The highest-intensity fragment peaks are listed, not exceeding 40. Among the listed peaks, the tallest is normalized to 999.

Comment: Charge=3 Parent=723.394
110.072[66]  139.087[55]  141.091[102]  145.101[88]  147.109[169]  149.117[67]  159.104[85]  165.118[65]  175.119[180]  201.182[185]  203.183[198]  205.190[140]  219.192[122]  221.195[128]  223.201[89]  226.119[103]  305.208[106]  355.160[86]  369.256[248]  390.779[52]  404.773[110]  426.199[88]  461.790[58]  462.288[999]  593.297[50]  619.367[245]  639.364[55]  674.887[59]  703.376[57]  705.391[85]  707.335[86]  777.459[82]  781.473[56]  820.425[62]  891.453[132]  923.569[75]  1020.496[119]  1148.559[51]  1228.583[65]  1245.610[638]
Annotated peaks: y1 +R 175.119 | y4 +C(pam)LM 593.297 | y5 +N 707.335 | y6 +I 820.425 | y7 +A 891.453 | y8 +E 1020.496 | y9 +Q 1148.559 | y10 +P 1245.610 | b1 2+ +(itraq8)-K(itraq8) 369.256 | b2 2+ +A 404.773 | b3 +D 923.569 | b3 2+ 462.288 | b6 2+ +PQE 639.364 | b7 2+ +A 674.887 | y10-NH3 1228.583 | internal PQ 226.119 | internal PQE 355.160 | internal PQEA 426.199
Proposed peptide: (itraq8)-K(itraq8)ADPQEAINC(pam)LMR
Match confidence: moderate, 70%
Other candidates: none in contention

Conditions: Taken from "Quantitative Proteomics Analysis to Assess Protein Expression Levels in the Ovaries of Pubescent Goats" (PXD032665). The biological source of the sample is Capra hircus. Sample conditions: strain: Anhui white goat; material: ovary; itraq mix: prepubertal and pubertal ovaries. Proteins were proteolysed with trypsin. MS/MS acquired on Q Exactive HF.